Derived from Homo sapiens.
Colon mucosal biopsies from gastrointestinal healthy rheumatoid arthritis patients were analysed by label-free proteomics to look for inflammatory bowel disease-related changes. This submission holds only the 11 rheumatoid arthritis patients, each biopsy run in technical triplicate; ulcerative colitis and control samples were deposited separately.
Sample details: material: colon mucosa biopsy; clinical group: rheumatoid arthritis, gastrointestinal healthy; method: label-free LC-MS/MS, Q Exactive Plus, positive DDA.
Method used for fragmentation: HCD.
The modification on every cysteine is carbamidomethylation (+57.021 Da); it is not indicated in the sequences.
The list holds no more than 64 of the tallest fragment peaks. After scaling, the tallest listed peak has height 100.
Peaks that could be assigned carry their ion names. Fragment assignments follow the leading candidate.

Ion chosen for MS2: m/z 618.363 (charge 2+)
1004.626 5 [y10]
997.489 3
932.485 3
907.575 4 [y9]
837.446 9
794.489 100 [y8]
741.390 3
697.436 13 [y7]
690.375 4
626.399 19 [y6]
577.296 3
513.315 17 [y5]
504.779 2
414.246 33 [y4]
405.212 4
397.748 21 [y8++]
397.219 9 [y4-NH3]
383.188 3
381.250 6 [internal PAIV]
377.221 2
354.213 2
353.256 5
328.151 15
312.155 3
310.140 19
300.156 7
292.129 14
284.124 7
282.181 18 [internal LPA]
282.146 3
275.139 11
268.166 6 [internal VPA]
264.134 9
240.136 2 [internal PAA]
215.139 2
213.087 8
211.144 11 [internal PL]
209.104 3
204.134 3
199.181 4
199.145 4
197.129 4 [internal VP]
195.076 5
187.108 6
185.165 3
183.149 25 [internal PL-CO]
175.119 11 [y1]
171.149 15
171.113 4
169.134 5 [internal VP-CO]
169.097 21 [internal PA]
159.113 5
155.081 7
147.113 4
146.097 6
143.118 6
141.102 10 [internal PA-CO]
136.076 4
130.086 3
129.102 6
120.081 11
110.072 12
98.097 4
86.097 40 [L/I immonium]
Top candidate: (carb)-STPLPAIVPAAR [probable, 90%]
Mods: carbamylation on the N-terminus; Elemental formula: C55H94N16O16; Matched intensity: 60%; Bonds covered: 8 of 11; Protein match: Acyl-protein thioesterase 1 (LYPLA1, O75608); Position in protein: 7-18; Taxon: Homo sapiens